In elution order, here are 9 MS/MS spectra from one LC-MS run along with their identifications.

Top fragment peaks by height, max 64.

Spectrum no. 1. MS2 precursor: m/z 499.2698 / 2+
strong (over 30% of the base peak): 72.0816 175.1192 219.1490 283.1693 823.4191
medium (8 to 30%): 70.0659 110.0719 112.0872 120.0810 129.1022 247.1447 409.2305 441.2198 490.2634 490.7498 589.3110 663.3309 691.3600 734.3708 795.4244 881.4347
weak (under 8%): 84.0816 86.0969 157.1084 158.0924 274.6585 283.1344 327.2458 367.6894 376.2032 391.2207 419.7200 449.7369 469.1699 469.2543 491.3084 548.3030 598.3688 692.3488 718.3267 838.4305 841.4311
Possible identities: {"VFADRPHR": "high, 95%"}
Mods: none; Explained intensity: 86%
What each peak is: 175.1192 (y1) | 283.1693 (y4^2) | 219.1490 (a2) | 72.0816 (imm(V)) | 823.4191 (b7) | 120.0810 (imm(F)) | 734.3708 (y6-17) | 409.2305 (y3) | 247.1447 (b2) | 112.0872 (imm(R-17)) | 441.2198 (y7-17^2) | 110.0719 (imm(H)) | 490.2634 (p-18^2) | 795.4244 (a7) | 70.0659 (imm(P)) | 663.3309 (y5-17) | 881.4347 (y7-17) | 589.3110 (b5) | 158.0924 (y1-17) | 157.1084 (y1-18) | 449.7369 (y7^2) | 367.6894 (y6-17^2) | 548.3030 (y4-17) | 376.2032 (y6^2) | 274.6585 (y4-17^2) | 391.2207 (y3-18)

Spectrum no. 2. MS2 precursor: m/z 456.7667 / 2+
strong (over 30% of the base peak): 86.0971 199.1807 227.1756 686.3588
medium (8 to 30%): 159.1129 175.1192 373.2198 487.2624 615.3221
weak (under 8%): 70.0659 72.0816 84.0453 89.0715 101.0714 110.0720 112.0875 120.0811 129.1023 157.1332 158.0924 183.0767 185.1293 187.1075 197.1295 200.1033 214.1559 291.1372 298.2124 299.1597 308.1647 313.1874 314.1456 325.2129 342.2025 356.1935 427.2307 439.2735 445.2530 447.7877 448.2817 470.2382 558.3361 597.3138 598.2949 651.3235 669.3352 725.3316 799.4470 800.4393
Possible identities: {"LLAQNPTR": "very high, 99%"}
Mods: none; Explained intensity: 87%
What each peak is: 86.0971 (imm(L/I)) | 199.1807 (a2) | 686.3588 (y6) | 227.1756 (b2) | 487.2624 (y4) | 615.3221 (y5) | 373.2198 (y3) | 175.1192 (y1) | 200.1033 (internal-AQ) | 799.4470 (y7) | 356.1935 (y3-17) | 101.0714 (imm(Q)) | 157.1332 (internal-LA-28) | 598.2949 (y5-17) | 470.2382 (y4-17) | 70.0659 (imm(P)) | 185.1293 (internal-LA) | 669.3352 (y6-17) | 112.0875 (imm(R-17)) | 299.1597 (y5-18^2) | 298.2124 (b3) | 313.1874 (internal-LAQ) | 597.3138 (y5-18) | 308.1647 (y5^2) | 314.1456 (internal-AQN) | 84.0453 (imm(Q-17)) | 427.2307 (internal-LAQN) | 158.0924 (y1-17)

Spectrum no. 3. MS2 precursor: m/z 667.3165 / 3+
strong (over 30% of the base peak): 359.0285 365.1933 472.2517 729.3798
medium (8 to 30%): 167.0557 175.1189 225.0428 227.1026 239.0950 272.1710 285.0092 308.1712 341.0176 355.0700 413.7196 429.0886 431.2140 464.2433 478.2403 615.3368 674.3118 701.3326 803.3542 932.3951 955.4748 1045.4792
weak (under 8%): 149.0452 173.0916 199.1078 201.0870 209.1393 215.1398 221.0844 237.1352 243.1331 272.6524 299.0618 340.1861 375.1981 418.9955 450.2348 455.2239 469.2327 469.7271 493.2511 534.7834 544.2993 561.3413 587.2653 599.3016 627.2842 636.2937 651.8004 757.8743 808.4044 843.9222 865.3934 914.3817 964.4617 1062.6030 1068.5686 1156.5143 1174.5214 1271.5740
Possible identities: {"HVGHLANPELEESDPAER": "high, 90%"}
Mods: none; Explained intensity: 61%
What each peak is: 472.2517 (y4) | 729.3798 (b7) | 365.1933 (b7^2) | 932.3951 (y8) | 478.2403 (b9^2) | 1045.4792 (y9) | 803.3542 (y7) | 227.1026 (internal-PE) | 674.3118 (y6) | 413.7196 (b8^2) | 175.1189 (y1) | 431.2140 (b4) | 308.1712 (b6^2) | 615.3368 (b6) | 955.4748 (b9) | 340.1861 (internal-PEL) | 199.1078 (internal-PE-28) | 237.1352 (b2) | 201.0870 (internal-AE) | 469.7271 (b9-17^2) | 534.7834 (b10^2) | 544.2993 (b5) | 272.6524 (b5^2) | 914.3817 (y8-18) | 1271.5740 (y11) | 375.1981 (y3) | 209.1393 (a2) | 243.1331 (internal-EL) | 173.0916 (internal-AE-28) | 1174.5214 (y10) | 636.2937 (y11^2) | 455.2239 (y4-17) | 215.1398 (internal-EL-28) | 1156.5143 (y10-18) | 627.2842 (y11-18^2) | 469.2327 (b9-18^2) | 1068.5686 (b10) | 599.3016 (b11^2)

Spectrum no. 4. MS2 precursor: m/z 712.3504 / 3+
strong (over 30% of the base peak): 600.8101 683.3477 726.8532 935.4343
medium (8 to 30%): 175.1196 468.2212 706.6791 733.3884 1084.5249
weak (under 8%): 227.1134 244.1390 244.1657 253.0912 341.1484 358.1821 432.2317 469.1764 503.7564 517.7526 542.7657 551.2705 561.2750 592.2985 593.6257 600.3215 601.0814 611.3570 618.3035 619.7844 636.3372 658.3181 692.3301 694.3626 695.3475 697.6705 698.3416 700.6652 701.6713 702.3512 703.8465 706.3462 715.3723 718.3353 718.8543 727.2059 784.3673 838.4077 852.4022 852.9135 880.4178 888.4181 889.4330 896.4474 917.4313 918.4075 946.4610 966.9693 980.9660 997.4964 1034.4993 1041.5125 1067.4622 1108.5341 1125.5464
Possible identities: {"SRNPLDHDVPTGREEAWR": "very high, 99%"}
Mods: none; Explained intensity: 81%
What each peak is: 600.8101 (y10^2) | 935.4343 (b8) | 683.3477 (b6) | 726.8532 (y12^2) | 468.2212 (b8^2) | 706.6791 (p-17^3) | 175.1196 (y1) | 1084.5249 (y9-17) | 706.3462 (p-18^3) | 889.4330 (y15^2) | 946.4610 (y16^2) | 227.1134 (b2-17) | 358.1821 (b3) | 551.2705 (y9^2) | 432.2317 (y3) | 244.1390 (b2) | 517.7526 (b9^2) | 980.9660 (b17^2) | 592.2985 (y10-17^2) | 542.7657 (y9-17^2) | 718.3353 (y12-17^2) | 658.3181 (y11^2) | 784.3673 (y13^2) | 1034.4993 (b9) | 918.4075 (b8-17) | 852.4022 (b15^2) | 253.0912 (internal-DH) | 917.4313 (b8-18) | 561.2750 (y4) | 880.4178 (y15-18^2)

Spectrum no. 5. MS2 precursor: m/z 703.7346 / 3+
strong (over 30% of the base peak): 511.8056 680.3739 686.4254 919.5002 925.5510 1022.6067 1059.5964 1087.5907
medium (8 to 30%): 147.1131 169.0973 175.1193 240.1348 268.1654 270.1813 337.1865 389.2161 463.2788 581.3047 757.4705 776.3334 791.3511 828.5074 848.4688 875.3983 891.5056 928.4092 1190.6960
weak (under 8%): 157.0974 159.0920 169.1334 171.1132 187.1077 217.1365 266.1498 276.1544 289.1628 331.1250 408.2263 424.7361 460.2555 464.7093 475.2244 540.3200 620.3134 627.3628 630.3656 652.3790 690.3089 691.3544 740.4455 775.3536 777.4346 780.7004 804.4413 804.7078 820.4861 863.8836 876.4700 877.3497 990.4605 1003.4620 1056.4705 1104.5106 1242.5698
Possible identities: {"RTPPEVPAAPAPPAAPPVFVK": "very high, 99%"}
Mods: none; Explained intensity: 71%
What each peak is: 511.8056 (y10^2) | 919.5002 (b9) | 1087.5907 (b11) | 680.3739 (b6) | 686.4254 (y6) | 1022.6067 (y10) | 1059.5964 (a11) | 925.5510 (y9) | 169.0973 (internal-PA) | 891.5056 (a9) | 463.2788 (y9^2) | 240.1348 (internal-PAA) | 389.2161 (b7^2) | 581.3047 (b5) | 848.4688 (b8) | 757.4705 (y7) | 337.1865 (internal-PAAP) | 1190.6960 (y12) | 268.1654 (internal-VPA) | 828.5074 (y8) | 147.1131 (y1) | 777.4346 (b7) | 460.2555 (b9^2) | 266.1498 (internal-PAP) | 424.7361 (b8^2) | 540.3200 (internal-PPVFV) | 652.3790 (a6) | 408.2263 (internal-PAAPA)

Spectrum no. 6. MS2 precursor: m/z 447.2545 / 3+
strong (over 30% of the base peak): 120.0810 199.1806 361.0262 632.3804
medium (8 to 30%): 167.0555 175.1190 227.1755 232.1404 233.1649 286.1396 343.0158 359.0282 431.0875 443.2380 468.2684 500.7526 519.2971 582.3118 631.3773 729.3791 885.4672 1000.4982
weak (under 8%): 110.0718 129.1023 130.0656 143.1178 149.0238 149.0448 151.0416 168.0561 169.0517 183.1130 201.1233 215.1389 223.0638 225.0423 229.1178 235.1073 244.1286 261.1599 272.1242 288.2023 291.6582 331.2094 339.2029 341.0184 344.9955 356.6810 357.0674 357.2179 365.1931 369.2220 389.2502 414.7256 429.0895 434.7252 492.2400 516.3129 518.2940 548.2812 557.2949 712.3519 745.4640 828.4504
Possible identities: {"ILLDGVFNHVGR": "very high, 99%"}
Mods: none; Explained intensity: 46%
What each peak is: 199.1806 (a2) | 120.0810 (imm(F)) | 729.3791 (y6) | 227.1755 (b2) | 582.3118 (y5) | 443.2380 (y8^2) | 1000.4982 (y9) | 286.1396 (internal-LDG) | 175.1190 (y1) | 500.7526 (y9^2) | 885.4672 (y8) | 232.1404 (y2) | 468.2684 (y4) | 365.1931 (y6^2) | 331.2094 (y3) | 229.1178 (internal-LD) | 557.2949 (y10^2) | 201.1233 (internal-LD-28) | 272.1242 (internal-DGV) | 110.0718 (imm(H)) | 712.3519 (y6-17) | 356.6810 (y6-17^2) | 414.7256 (y7^2) | 828.4504 (y7) | 291.6582 (y5^2) | 434.7252 (y8-17^2) | 492.2400 (y9-17^2)

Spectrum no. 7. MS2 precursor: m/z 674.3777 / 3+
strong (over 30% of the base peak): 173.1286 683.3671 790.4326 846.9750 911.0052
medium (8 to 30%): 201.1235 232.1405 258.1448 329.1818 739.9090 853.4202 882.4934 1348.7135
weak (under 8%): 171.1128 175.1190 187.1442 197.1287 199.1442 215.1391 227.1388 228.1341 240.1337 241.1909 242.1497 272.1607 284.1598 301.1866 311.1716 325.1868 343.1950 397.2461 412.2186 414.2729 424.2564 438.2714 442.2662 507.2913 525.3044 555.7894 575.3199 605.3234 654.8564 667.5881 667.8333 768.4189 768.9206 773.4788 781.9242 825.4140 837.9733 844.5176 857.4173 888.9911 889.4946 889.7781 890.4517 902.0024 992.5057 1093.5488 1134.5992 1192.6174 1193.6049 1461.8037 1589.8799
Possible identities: {"SLGALTIGVVTRPFTFEGR": "very high, 99%"}
Mods: none; Explained intensity: 88%
What each peak is: 911.0052 (y17^2) | 173.1286 (a2) | 790.4326 (y14^2) | 683.3671 (y12^2) | 846.9750 (y15^2) | 739.9090 (y13^2) | 258.1448 (b3) | 201.1235 (b2) | 232.1405 (y2) | 882.4934 (y16^2) | 329.1818 (b4) | 853.4202 (y7) | 311.1716 (b4-18) | 175.1190 (y1) | 902.0024 (y17-18^2) | 301.1866 (a4) | 605.3234 (y10^2) | 654.8564 (y11^2) | 242.1497 (internal-LGA) | 1093.5488 (y9-17) | 1192.6174 (y10-17) | 215.1391 (internal-LT) | 187.1442 (internal-LT-28) | 525.3044 (b6-18) | 197.1287 (internal-LT-18) | 414.2729 (a5) | 343.1950 (internal-GALT) | 240.1337 (b3-18) | 837.9733 (y15-18^2) | 781.9242 (y14-17^2) | 442.2662 (b5) | 171.1128 (internal-LG) | 424.2564 (b5-18) | 199.1442 (internal-VV) | 555.7894 (y9^2) | 272.1607 (internal-TIG)

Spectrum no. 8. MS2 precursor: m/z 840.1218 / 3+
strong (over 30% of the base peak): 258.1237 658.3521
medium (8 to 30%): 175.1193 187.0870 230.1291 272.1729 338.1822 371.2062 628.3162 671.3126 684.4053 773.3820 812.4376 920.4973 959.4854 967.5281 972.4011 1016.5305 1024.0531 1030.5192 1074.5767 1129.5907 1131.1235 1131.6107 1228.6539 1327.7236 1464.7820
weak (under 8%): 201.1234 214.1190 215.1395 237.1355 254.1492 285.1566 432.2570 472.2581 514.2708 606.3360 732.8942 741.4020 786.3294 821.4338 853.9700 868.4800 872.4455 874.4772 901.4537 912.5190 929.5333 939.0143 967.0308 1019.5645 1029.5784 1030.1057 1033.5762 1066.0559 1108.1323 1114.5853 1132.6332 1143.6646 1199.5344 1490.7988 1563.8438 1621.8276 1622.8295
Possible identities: {"AWITNGGIAAVHVVVASVDPELGSR": "very high, 99%"}
Mods: none; Explained intensity: 60%
What each peak is: 658.3521 (y6) | 258.1237 (b2) | 1228.6539 (y12) | 230.1291 (a2) | 1030.5192 (y10) | 1129.5907 (y11) | 1074.5767 (y22^2) | 959.4854 (y9) | 1464.7820 (y14) | 1327.7236 (y13) | 371.2062 (b3) | 1131.1235 (y23^2) | 175.1193 (y1) | 773.3820 (y7) | 967.5281 (y20^2 iso1) | 1024.0531 (y21^2) | 215.1395 (internal-IT) | 432.2570 (y4) | 967.0308 (y20^2) | 732.8942 (y14^2) | 1563.8438 (y15) | 1066.0559 (y22-17^2) | 872.4455 (y8) | 472.2581 (b4) | 237.1355 (internal-VH)

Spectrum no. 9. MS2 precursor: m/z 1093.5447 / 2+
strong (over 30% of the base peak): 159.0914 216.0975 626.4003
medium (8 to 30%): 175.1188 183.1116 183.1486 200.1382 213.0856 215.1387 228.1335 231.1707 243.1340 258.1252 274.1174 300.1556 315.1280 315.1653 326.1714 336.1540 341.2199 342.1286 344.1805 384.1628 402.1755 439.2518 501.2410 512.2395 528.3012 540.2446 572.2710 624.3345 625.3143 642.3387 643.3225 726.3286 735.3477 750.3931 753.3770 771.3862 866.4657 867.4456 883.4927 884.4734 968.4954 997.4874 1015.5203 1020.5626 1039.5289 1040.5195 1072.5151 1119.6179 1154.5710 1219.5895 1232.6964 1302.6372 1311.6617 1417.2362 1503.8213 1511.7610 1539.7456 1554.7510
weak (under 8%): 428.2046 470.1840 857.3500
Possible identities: {"LETLADQIMGFTYAWSQVI": "very high, 99%"}
Mods: none; Explained intensity: 63%
What each peak is: 159.0914 (imm(W)) | 216.0975 (internal-SQ) | 315.1653 (internal-SQV) | 884.4734 (b8) | 344.1805 (b3) | 243.1340 (b2) | 771.3862 (b7) | 753.3770 (b7-18) | 215.1387 (a2) | 231.1707 (y2) | 326.1714 (b3-18) | 1154.5710 (y10-17) | 402.1755 (internal-WSQ) | 866.4657 (b8-18) | 1302.6372 (y11) | 341.2199 (y3-18) | 258.1252 (internal-AW) | 1015.5203 (b9) | 501.2410 (internal-WSQV) | 643.3225 (b6) | 200.1382 (internal-QV-28) | 228.1335 (internal-QV) | 315.1280 (internal-ADQ) | 439.2518 (b4-18) | 625.3143 (b6-18) | 1072.5151 (b10) | 336.1540 (internal-TYA) | 1219.5895 (b11) | 867.4456 (b8-17) | 997.4874 (b9-18) | 528.3012 (b5) | 1554.7510 (b14) | 274.1174 (internal-WS) | 300.1556 (internal-LAD)

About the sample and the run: The sample under study is from Frankia alni ACN14a. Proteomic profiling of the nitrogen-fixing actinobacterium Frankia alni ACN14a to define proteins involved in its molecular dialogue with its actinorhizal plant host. Sample details: strain: ACN14a. Peptides were generated by digestion with trypsin. Recorded on Q Exactive.